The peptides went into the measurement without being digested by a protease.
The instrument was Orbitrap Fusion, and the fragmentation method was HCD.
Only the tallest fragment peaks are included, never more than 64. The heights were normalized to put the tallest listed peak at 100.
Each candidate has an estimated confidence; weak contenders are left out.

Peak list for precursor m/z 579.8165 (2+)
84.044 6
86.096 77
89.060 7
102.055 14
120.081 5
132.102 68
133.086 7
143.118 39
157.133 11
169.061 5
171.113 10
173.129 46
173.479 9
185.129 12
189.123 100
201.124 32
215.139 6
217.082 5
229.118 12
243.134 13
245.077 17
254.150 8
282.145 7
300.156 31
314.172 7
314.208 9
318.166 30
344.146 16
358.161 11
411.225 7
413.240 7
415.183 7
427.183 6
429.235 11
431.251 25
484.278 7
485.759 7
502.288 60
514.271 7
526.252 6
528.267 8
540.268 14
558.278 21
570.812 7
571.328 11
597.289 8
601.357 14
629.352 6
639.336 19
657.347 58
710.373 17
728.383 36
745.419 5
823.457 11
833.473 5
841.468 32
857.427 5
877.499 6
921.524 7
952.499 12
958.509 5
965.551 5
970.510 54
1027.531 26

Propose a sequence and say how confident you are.
SLLDEVALEGL, probability 99%

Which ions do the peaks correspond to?
- E-H2O immonium, 84.04
- L/I immonium, 86.10
- E immonium, 102.06
- y1, 132.10
- int(AL-CO), 157.13
- y2-H2O, 171.11
- a2, 173.13
- int(AL), 185.13
- y2, 189.12
- b2, 201.12
- int(LE-CO), 215.14
- int(DE-CO), 217.08
- int(LD), 229.12
- int(LE), 243.13
- int(DE), 245.08
- y3-H2O, 300.16
- int(ALE), 314.17
- b3, 314.21
- y3, 318.17
- int(DEV), 344.15
- int(LDE), 358.16
- b4-H2O, 411.23
- y4-H2O, 413.24
- int(DEVA), 415.18
- b4, 429.24
- y4, 431.25
- y5-H2O, 484.28
- y5, 502.29
- b5-H2O, 540.27
- b5, 558.28
- p-H2O(2+), 570.81
- y6, 601.36
- a6, 629.35
- b6-H2O, 639.34
- b6, 657.35
- b7-H2O, 710.37
- b7, 728.38
- b8-H2O, 823.46
- b8, 841.47
- b9-H2O, 952.50
- y9, 958.51
- b9, 970.51
- b10, 1027.53

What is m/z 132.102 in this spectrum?
The ion y1 gives the peak at m/z 132.102; it corresponds to the last residue (L), charge 1+.

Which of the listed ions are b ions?
b2, b3, b4, b5, b6, b7, b8, b9 and b10.

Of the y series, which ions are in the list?
y1, y2, y3, y4, y5, y6 and y9.